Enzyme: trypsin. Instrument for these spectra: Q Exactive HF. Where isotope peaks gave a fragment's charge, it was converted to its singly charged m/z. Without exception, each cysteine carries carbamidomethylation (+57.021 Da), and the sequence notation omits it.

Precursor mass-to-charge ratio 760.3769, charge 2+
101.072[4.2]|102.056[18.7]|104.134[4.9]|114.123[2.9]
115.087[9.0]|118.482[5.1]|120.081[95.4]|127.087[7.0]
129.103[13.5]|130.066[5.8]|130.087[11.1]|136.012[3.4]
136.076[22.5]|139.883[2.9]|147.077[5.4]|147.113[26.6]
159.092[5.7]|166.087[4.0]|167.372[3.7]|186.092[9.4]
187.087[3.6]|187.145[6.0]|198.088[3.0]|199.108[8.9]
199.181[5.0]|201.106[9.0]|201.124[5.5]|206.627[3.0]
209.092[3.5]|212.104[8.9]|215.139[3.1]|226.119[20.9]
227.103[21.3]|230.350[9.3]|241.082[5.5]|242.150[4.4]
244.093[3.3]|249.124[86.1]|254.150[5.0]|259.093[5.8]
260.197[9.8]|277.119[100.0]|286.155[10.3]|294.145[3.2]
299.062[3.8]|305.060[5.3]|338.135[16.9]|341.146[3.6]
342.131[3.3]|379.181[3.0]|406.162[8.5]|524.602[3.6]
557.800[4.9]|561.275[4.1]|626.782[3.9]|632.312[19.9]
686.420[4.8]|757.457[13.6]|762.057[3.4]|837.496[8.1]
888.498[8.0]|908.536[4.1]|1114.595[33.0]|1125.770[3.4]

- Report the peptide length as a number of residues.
  13 residues.

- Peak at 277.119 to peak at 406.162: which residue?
  The distance between the peaks is 129.043, which fits the residue mass of glutamate (E), 129.043.

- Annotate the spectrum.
  147.11 y1 +K, 260.20 y2 +L, 686.42 y6, 757.46 y7 +A, 888.50 y8 +M, 1114.60 y10 +PE, 557.80 y10++, 277.12 b2 +FE, 406.16 b3 +E, 129.10 y1-H2O, 130.09 y1-NH3, 249.12 a2, 199.11 EP-CO internal, 209.09 EP-H2O internal, 227.10 EP internal, 241.08 EE-H2O internal, 259.09 EE internal, 101.07 immonium Q, 102.06 immonium E, 120.08 immonium F

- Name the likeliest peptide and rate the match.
  FEEPEMANQALLK
ID confidence: confident

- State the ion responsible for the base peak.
  At m/z 277.119: b2, corresponding to the first 2 residues (FE), charge 1+.

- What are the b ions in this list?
  b2 and b3.